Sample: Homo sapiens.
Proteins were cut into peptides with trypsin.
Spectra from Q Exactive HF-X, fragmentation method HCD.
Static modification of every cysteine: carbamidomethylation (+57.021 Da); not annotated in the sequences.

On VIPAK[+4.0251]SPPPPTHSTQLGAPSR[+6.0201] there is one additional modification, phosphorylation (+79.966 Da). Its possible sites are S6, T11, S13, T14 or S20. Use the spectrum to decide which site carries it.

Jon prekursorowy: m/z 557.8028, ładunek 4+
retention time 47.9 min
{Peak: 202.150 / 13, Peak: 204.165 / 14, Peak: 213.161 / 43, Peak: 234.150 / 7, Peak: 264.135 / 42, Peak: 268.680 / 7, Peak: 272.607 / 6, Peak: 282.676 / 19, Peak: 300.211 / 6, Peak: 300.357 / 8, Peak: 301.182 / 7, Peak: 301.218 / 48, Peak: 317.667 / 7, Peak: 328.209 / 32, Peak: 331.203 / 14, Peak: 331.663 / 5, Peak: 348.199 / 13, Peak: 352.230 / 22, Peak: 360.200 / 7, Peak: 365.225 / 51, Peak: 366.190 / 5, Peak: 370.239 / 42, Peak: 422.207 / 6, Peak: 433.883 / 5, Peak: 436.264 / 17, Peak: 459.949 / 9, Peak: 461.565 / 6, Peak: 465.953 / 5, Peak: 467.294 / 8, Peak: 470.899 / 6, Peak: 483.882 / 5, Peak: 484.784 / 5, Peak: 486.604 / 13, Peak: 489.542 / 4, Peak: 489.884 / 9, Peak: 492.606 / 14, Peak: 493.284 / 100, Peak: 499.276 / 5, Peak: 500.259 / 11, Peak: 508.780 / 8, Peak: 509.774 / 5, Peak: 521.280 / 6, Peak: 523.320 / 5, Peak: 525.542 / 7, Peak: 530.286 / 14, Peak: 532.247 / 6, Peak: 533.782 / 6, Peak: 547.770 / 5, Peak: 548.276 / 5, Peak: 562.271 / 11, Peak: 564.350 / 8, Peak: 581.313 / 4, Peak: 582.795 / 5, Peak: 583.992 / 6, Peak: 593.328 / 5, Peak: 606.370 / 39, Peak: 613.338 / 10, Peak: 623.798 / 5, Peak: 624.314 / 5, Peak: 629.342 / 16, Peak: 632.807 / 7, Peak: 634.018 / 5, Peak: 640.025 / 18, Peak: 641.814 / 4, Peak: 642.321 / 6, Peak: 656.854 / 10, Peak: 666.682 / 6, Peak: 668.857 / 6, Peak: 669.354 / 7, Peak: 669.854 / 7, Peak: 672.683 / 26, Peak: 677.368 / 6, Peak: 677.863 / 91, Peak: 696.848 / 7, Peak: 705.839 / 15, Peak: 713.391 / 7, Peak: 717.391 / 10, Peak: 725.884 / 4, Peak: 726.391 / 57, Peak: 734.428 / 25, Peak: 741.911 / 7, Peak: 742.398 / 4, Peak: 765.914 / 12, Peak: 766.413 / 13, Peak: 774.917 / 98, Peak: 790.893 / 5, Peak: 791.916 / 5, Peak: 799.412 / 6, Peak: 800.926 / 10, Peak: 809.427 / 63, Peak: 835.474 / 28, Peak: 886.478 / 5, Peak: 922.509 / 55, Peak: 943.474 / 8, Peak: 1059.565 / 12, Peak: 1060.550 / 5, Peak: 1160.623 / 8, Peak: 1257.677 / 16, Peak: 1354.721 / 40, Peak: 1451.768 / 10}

Ion(s) y13++ at 677.863, y14++ at 726.391 and y15++ at 774.917: match for S6, no match for T11. Placement on S6 fits y13++ at 677.863, y14++ at 726.391 and y15++ at 774.917; placement on S13 does not. Evidence: y13++ at 677.863, y14++ at 726.391 and y15++ at 774.917. Fits S6. Does not fit T14. S6 bears the modification, and the peptide is VIPAK[+4.0251]S[+79.9663]PPPPTHSTQLGAPSR[+6.0201].

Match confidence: high
Fragment matches:
365.225  y3
436.264  y4
493.284  y5
606.370  y6
734.428  y7
835.474  y8
922.509  y9
1059.565  y10
530.286  y10++
1160.623  y11
1257.677  y12
629.342  y12++
1354.721  y13
677.863  y13++
1451.768  y14
726.391  y14++
774.917  y15++
672.683  y19+++
213.161  b2
348.199  y3-NH3
717.391  y7-NH3
521.280  y10-H2O++
668.857  y13-H2O++
669.354  y13-NH3++
765.914  y15-H2O++
766.413  y15-NH3++
809.427  y16-H3PO4++
204.165  internal-AK[+4.0251]
301.218  internal-PAK[+4.0251]
669.854  y13-NH3++ isotope